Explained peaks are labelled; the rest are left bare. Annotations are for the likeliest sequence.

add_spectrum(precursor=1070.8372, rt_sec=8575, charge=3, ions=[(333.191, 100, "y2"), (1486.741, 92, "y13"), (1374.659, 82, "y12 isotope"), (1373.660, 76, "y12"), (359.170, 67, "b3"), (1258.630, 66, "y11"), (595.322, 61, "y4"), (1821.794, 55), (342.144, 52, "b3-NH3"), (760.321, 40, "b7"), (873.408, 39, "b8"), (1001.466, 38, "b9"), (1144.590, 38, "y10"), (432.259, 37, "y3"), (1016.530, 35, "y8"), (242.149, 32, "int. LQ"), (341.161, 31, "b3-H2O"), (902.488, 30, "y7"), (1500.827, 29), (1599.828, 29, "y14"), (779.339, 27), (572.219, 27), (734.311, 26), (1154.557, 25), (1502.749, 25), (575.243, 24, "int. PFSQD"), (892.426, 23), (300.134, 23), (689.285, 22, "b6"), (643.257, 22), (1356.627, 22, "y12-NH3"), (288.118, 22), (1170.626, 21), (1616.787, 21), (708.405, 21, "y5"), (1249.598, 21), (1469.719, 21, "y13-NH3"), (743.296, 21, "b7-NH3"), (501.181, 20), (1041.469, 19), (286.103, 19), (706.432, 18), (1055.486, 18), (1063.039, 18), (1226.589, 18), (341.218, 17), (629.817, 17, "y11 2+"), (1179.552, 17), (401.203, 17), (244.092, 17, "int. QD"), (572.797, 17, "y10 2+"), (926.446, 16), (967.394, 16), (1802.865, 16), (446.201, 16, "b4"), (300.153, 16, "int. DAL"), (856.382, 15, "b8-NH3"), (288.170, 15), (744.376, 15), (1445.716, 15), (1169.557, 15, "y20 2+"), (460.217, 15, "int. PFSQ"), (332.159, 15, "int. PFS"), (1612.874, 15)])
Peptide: NPFSQDALQSSEC[+57.0215]FILDNGANGHIYVWK
Confidence: 99%
PTMs: carbamidomethylation on C13; Chemical formula: C143H208N38O45S; Calculated mass: 3209.4876 Da; Precursor error: +0.7 ppm; Bond coverage: 17 of 27; Organism: Sparus aurata; Order not shown by the fragments: N1-F3, Q5-D6, S10-F14, G19-A20, G22-H23, W27-K28

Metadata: In terms of species, the sample is from Sparus aurata. Recorded for this sample: material: skin mucus; treatment: hypoxia. The protease used was trypsin. Instrument used: Q Exactive.